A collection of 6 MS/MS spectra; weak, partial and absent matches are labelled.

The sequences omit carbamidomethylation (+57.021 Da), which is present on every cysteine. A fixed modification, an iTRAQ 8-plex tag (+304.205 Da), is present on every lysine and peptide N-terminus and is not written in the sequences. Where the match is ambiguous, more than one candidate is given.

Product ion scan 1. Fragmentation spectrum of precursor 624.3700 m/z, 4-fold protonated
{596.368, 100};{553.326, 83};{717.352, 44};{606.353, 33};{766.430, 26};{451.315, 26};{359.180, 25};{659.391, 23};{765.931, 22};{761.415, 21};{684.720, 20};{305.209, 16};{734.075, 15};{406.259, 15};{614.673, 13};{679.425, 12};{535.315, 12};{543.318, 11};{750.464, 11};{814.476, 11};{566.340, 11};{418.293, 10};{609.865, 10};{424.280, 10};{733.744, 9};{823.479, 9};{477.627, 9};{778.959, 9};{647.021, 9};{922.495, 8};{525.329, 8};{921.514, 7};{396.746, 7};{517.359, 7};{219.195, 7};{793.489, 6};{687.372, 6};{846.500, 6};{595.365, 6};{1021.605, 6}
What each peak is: {"451.315": "y1 +K", "566.340": "y2 +D", "679.425": "y3 +L", "750.464": "y4 +A", "609.865": "b9^2", "659.391": "b10^2 +V", "823.479": "b14^2", "778.959": "b13-H2O^2", "814.476": "b14-H2O^2", "305.209": "cleaved tag"}
Candidate: GIHLLPPGEVLGSAVALDK
Estimated confidence: 0.85
Chemical formula: C100[13C]14H192N28[15N]2O31
Calculated mass: 2493.4780 Da
Intensity explained: 20%
Bonds covered: 7 of 18
Protein's organism: Phaeodactylum tricornutum

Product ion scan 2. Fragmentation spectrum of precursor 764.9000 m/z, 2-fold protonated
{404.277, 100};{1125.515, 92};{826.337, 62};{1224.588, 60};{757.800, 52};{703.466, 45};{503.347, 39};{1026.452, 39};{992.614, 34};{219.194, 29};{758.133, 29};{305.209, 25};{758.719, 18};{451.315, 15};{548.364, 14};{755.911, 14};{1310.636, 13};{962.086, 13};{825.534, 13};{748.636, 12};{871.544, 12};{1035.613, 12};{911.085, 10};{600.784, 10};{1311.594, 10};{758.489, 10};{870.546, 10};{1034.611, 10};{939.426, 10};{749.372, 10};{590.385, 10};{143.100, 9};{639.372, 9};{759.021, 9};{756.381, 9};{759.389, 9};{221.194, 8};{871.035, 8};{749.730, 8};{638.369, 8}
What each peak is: no ion series assigned
Candidate: no peptide assigned

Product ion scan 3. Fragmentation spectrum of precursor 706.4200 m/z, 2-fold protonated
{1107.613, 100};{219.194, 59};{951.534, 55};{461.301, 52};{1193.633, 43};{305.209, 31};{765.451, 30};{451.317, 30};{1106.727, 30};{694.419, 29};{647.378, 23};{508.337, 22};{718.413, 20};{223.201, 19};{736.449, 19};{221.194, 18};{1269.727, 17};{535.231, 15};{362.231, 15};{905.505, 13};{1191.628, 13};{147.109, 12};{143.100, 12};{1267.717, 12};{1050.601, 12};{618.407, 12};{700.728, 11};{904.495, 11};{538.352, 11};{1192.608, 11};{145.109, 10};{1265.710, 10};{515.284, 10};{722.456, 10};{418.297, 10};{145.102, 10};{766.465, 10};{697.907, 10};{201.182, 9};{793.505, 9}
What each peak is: {"451.317": "y1 +K", "508.337": "y2 +G", "765.451": "y5 +ADA", "1050.601": "y7 +RE", "362.231": "b1 +G", "647.378": "b3 +RE", "718.413": "b4 +A", "904.495": "b6 +DA", "697.907": "precursor-NH3^2"}
Candidate: GREADAGK
Estimated confidence: 0.25

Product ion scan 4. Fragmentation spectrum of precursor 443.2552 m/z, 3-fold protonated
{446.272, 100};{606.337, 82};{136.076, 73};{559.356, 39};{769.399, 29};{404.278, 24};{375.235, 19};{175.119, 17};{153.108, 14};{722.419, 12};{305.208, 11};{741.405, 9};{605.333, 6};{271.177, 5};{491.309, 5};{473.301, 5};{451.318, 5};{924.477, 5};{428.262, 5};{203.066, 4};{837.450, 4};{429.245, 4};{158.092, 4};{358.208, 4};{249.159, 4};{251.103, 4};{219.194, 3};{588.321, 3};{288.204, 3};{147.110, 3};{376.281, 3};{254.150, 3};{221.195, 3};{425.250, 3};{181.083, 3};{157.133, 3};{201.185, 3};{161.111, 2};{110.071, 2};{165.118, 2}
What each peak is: {"175.119": "y1 +R", "288.204": "y2 +L", "722.419": "y6", "837.450": "y7 +D", "924.477": "y8 +S", "404.278": "b1 +V", "491.309": "b2 +S", "606.337": "b3 +D", "158.092": "y1-NH3", "271.177": "y2-NH3", "473.301": "b2-H2O", "588.321": "b3-H2O", "376.281": "a1"}
Candidate: VSDSTFVLR
Estimated confidence: 0.85
Chemical formula: C52[13C]7H98N15[15N]O18
Calculated mass: 1326.7450 Da
Intensity explained: 32%
Bonds covered: 5 of 8
Protein's organism: Phaeodactylum tricornutum

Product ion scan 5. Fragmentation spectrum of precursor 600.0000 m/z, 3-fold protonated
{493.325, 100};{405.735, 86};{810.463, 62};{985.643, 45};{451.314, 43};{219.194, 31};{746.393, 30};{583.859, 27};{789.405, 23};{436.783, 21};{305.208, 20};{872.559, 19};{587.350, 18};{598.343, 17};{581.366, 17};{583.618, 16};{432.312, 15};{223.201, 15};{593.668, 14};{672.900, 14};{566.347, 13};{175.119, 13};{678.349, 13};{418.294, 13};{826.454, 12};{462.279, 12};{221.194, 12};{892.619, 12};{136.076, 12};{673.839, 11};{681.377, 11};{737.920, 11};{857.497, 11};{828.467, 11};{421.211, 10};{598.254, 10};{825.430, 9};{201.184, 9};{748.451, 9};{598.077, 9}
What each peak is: no ion series assigned
Candidate: no confident match

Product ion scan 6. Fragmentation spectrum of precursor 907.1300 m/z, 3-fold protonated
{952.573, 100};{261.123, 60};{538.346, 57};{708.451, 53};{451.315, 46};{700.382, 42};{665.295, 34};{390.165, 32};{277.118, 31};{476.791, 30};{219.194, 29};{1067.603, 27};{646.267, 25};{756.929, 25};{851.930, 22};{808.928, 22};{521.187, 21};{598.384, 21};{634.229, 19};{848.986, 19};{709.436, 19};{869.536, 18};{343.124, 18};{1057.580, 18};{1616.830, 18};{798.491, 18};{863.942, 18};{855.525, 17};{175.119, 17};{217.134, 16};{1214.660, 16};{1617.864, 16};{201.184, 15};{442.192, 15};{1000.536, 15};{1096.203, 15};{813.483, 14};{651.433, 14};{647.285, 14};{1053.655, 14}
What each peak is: no ion series assigned
Candidate: not identified

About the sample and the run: Sample origin: Phaeodactylum tricornutum. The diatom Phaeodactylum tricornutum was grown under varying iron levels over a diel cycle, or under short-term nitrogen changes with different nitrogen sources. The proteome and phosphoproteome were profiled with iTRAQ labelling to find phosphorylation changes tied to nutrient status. Protein cleavage by trypsin. Instrument | LTQ Orbitrap Velos.